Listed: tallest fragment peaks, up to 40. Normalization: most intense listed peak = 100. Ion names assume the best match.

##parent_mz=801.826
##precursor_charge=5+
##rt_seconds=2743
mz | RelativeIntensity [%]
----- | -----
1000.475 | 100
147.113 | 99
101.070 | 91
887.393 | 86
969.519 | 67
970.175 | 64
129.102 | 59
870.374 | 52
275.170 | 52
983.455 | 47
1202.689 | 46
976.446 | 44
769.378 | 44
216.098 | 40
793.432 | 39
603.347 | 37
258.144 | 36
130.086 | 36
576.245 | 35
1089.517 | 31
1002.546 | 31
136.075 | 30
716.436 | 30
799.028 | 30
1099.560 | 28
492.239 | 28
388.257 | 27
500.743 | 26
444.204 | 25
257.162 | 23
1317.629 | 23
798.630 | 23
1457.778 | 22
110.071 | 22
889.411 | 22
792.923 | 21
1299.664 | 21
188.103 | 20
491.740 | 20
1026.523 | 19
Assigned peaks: 147.113 -> y1 +K | 275.170 -> y2 +Q | 388.257 -> y3 +L | 603.347 -> y5 +SQ | 716.436 -> y6 +L | 1002.546 -> y9 +SAQ | 1202.689 -> y11 +SL | 969.519 -> y26³⁺ | 216.098 -> b2 +QS | 887.393 -> b8 | 444.204 -> b8²⁺ | 1000.475 -> b9 +L | 500.743 -> b9²⁺ | 1099.560 -> b10 +V | 769.378 -> b21³⁺ | 129.102 -> y1-H2O | 130.086 -> y1-NH3 | 257.162 -> y2-H2O | 258.144 -> y2-NH3 | 870.374 -> b8-NH3 | 983.455 -> b9-NH3 | 491.740 -> b9-H2O²⁺ | 492.239 -> b9-NH3²⁺ | 101.070 -> a1 | 188.103 -> a2 | 110.071 -> imm H
Candidate peptides:
1. QSAERNSNLVGAAHEELQQSRIRIDSLSAQLSQLQK (prob. 0.90)
Calculated monoisotopic mass: 4004.0788 Da | Intensity explained: 73% | Precursor neutral mass: 4004.094 Da | Stretches of unproven order: Q1-S2, A3-N8, G11-R21, I22-D25, S26-L27, S28-Q30, S32-Q33

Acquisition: The sample was sourced from Homo sapiens. The proteins were cleaved with trypsin. The fragmentation method was HCD.